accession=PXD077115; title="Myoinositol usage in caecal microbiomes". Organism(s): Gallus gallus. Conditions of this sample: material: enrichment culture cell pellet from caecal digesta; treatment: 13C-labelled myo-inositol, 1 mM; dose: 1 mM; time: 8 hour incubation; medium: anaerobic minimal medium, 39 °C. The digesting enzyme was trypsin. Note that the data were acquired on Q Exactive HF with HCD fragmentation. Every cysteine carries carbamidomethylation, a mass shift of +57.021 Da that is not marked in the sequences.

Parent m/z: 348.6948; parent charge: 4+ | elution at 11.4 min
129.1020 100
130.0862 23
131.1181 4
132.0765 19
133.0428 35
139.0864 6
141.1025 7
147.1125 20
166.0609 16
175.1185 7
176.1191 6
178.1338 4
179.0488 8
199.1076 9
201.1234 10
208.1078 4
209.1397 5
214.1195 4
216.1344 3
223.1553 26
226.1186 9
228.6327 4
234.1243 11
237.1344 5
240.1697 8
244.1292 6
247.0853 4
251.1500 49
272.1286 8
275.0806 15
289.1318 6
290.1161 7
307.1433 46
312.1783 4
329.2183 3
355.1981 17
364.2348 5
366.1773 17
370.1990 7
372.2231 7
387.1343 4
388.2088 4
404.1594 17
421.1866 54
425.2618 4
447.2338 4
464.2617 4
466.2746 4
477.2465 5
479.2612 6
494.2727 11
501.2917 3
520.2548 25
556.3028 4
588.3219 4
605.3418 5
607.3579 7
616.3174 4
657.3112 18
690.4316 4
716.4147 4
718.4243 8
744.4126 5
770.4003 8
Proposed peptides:
1. KKDLHLHVNCK, probability 99%
Measured neutral mass: 1390.750 Da | Stretches of unproven order: L4-H5
Peak identities: 129.1020 is b2++, 130.0862 is y1-NH3, 133.0428 is C(cam) immonium, 147.1125 is y1, 209.1397 is int(HV-CO), 214.1195 is int(VN), 216.1344 is int(KD-CO), 223.1553 is int(LH-CO), 237.1344 is int(HV), 240.1697 is b2-NH3, 244.1292 is int(KD), 247.0853 is int(NC-CO), 251.1500 is int(LH), 275.0806 is int(NC), 289.1318 is y2-H2O, 290.1161 is y2-NH3, 307.1433 is y2, 355.1981 is b3-NH3, 364.2348 is int(LHL), 366.1773 is int(DLH), 372.2231 is b3, 388.2088 is int(HLH), 404.1594 is y3-NH3, 421.1866 is y3, 464.2617 is int(LHVN), 479.2612 is int(DLHL), 494.2727 is int(KDLH), 501.2917 is int(LHLH), 520.2548 is y4, 605.3418 is b5-NH3, 657.3112 is y5, 718.4243 is b6-NH3, 770.4003 is y6